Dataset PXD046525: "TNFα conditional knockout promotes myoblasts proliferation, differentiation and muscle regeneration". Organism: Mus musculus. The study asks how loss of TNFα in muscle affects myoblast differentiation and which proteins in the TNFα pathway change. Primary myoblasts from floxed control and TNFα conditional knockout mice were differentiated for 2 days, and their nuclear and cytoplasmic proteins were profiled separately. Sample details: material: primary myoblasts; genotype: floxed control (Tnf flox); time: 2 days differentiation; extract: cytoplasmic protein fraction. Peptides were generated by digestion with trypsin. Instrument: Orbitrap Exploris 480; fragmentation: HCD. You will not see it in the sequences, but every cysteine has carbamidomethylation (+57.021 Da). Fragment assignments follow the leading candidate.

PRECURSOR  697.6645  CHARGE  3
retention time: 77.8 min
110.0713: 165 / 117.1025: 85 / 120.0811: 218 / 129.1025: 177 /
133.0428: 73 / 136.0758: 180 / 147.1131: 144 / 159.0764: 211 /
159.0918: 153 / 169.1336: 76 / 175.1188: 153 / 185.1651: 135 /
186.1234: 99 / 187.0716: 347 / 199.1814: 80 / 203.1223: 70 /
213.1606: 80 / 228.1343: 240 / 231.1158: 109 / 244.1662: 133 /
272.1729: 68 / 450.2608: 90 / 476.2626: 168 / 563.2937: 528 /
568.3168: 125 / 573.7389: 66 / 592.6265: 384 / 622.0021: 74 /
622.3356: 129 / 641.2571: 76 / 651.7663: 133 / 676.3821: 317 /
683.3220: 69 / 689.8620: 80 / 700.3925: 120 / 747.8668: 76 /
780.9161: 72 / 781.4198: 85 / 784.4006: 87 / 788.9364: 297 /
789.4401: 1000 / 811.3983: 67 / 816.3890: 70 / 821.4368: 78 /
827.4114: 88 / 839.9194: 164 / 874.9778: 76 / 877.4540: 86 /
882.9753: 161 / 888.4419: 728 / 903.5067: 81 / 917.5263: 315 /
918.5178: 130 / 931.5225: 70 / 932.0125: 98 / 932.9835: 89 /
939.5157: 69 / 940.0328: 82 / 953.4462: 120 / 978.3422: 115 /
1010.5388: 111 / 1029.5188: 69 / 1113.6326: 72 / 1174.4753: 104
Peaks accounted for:
* 175.12 = y1 +R
* 272.17 = y2 +P
* 476.26 = y4 +GF
* 563.29 = y5 +S
* 676.38 = y6 +L
* 917.53 = y8 +QL
* 1113.63 = y10 +PV
* 689.86 = y12^2 +QD[Cation:Na]
* 811.40 = y14^2 +QD
* 839.92 = y15^2 +G
* 888.44 = y16^2 +P
* 592.63 = y16^3
* 187.07 = b2 +GE
* 978.34 = b9
* 1174.48 = b11 +PV
* 450.26 = y8-H2O^2
* 159.08 = a2
* 120.08 = immonium F
Sequence: GEEPGQDQDPVQLLSGFPR plus a sodium ion in place of a proton (+21.982 Da), site not determined
Est. probability: 0.90
Neutral mass: 2089.972 Da